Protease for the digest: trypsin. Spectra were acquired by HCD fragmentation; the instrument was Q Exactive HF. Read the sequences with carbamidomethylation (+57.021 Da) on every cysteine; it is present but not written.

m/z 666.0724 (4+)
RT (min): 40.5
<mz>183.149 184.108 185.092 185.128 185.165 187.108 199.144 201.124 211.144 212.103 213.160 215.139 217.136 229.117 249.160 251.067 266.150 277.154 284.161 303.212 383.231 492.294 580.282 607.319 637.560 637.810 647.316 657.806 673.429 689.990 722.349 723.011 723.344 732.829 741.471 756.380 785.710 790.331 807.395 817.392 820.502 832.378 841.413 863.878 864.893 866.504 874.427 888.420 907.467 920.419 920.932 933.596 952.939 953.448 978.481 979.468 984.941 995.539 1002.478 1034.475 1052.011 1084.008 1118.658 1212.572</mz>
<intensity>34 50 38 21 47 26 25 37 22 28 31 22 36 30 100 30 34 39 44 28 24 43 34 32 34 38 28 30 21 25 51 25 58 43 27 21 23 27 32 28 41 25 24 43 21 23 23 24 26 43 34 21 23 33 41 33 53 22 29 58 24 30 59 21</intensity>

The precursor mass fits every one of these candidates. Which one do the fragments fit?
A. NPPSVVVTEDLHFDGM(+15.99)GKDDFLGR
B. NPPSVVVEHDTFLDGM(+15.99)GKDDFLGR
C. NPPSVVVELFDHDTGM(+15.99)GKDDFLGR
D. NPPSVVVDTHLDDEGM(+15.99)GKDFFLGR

The answer is C, NPPSVVVELFDHDTGM(+15.99)GKDDFLGR. How many b and y ions match? 12 for A, 13 for B, 16 for C and 9 for D.

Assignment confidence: confident, 99%
What each peak is: 184.108 [a2], 212.103 [b2], 266.150 [internal PSV-H2O], 284.161 [internal PSV], 383.231 [internal PSVV], 492.294 [y4], 607.319 [y5], 637.560 [y23(4+)], 637.810 [y23(4+)+i], 647.316 [b18(3+)], 689.990 [y18(3+)], 722.349 [y6], 723.011 [y19(3+)], 723.344 [y19(3+)+i], 732.829 [y13(2+)], 817.392 [y22(3+)], 863.878 [y15(2+)], 888.420 [y16-CH4SO(2+)], 907.467 [y8], 920.419 [y16(2+)], 952.939 [y17-CH4SO(2+)], 953.448 [y17-CH4SO(2+)+i], 984.941 [y17(2+)], 1002.478 [y18-CH4SO(2+)], 1034.475 [y18(2+)], 1052.011 [y19-CH4SO(2+)], 1084.008 [y19(2+)], 1212.572 [y11]